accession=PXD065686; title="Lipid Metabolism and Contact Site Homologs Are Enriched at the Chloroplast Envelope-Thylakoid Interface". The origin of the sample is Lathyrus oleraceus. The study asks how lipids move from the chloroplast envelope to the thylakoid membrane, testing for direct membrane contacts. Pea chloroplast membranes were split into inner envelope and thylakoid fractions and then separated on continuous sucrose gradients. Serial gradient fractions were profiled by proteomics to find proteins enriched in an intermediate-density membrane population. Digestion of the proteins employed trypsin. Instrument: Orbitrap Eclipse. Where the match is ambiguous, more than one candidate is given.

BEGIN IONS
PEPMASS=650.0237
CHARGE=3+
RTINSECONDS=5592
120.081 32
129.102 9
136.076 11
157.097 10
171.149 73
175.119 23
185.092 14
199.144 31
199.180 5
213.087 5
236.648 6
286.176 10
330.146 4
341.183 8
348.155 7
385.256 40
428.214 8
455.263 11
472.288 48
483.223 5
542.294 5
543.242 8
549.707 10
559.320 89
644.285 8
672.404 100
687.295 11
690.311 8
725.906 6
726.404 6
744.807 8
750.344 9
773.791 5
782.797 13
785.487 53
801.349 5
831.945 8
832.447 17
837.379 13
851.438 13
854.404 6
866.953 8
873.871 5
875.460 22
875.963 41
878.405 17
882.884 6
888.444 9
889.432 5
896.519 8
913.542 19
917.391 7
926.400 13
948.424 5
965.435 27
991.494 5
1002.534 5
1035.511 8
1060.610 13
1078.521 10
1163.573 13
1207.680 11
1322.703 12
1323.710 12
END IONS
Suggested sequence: VVSPDKDFFQILSPSLR (99%)
Modifications: none | Elemental formula: C90H142N22O26 | Precursor mass error: +1.4 ppm | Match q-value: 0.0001 | Source protein: 5'-3' exonuclease domain-containing protein (KIW84_073122, A0A9D4ZYI5) | Residues: 264-280 | Species: Pisum sativum
Marked peaks:
120.081,Imm-F
157.097,int. SP-CO
171.149,a2
175.119,y1
185.092,int. SP
199.144,b2
213.087,int. PD
236.648,y4²⁺
286.176,b3
341.183,int. PDK
428.214,int. SPDK
455.263,y4-NH3
472.288,y4
542.294,y5-NH3
559.320,y5
672.404,y6
725.906,y12²⁺
726.404,y12²⁺ 13C
750.344,int. PDKDFF
785.487,y7
831.945,y14²⁺
866.953,y15-NH3²⁺
875.460,y15²⁺
875.963,y15²⁺ 13C
888.444,b8
896.519,y8-NH3
913.542,y8
1035.511,b9
1060.610,y9
1163.573,b10
1207.680,y10
1322.703,y11
1323.710,y11 13C